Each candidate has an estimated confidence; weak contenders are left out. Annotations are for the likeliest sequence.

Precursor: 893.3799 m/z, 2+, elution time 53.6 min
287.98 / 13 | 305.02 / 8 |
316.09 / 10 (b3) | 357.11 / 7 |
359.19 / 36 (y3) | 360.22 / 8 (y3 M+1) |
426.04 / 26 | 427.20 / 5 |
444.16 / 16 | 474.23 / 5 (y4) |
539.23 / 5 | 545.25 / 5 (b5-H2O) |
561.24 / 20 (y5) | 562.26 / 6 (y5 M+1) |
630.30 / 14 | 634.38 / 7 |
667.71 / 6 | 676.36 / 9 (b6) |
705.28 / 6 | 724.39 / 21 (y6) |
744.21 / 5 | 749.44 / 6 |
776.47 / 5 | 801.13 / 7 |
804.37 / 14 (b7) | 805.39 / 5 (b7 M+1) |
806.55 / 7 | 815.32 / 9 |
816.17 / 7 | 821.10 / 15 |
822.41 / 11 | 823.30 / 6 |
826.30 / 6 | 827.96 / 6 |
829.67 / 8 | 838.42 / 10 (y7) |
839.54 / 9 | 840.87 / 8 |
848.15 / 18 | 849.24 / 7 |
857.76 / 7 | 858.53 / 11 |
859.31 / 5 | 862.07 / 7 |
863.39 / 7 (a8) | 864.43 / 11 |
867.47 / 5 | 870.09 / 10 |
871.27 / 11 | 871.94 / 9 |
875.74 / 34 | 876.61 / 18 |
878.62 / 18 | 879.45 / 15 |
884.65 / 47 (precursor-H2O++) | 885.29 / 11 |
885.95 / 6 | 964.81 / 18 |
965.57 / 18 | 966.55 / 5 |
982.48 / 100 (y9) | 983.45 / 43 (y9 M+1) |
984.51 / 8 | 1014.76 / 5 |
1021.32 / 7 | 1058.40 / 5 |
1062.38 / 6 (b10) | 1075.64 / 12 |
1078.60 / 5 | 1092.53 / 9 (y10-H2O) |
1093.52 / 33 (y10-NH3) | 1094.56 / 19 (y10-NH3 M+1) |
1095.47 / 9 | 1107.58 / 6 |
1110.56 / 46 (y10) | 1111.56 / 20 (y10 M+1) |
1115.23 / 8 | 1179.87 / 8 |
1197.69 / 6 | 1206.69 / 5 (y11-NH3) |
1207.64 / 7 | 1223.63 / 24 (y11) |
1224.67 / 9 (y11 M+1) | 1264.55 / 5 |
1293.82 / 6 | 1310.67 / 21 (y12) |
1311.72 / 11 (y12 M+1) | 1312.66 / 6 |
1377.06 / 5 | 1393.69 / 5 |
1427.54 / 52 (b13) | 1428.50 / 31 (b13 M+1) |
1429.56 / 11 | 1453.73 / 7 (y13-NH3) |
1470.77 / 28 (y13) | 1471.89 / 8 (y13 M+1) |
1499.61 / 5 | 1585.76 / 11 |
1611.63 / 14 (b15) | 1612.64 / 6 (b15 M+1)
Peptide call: M[Oxidation]AD[Dehydrated]C[Carbamidomethyl]SLQSGNYSDAIR, good, 85%
Chemical formula: C71H112N22O28S2 | Precursor error: -0.3 ppm | Explained intensity: 53% | Cleavages seen: 11 of 15 | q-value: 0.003 | Protein match: Uncharacterized protein (NWMN_1374, A0A0H3KCT4) | Location: 173-188 | Organism: Staphylococcus aureus

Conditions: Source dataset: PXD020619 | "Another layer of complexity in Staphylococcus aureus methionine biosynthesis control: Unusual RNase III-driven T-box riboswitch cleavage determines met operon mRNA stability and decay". Sample from Staphylococcus aureus subsp. aureus str. Newman. Protein digestion was performed with trypsin. Acquired with CID fragmentation. Fragment masses are of low resolution, good to about 0.5 m/z.